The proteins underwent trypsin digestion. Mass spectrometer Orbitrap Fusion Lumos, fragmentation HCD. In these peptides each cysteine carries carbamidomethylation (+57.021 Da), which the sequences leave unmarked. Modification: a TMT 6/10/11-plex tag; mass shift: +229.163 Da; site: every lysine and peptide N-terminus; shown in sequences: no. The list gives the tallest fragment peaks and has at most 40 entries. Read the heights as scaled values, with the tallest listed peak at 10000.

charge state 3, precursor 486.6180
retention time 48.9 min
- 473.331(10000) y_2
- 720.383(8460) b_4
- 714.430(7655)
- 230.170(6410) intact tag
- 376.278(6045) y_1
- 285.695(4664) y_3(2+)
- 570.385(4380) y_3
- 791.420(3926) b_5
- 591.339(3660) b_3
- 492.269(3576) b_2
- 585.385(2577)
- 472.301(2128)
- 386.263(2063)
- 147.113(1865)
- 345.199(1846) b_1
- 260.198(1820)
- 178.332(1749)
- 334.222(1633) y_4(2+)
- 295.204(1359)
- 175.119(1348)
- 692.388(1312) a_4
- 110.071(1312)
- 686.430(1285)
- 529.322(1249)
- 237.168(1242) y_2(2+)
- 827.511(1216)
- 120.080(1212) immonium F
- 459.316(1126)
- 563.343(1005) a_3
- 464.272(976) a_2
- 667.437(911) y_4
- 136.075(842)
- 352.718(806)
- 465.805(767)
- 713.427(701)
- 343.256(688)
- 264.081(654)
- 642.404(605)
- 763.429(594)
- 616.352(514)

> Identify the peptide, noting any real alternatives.
1. DFVEAPPPK (99%)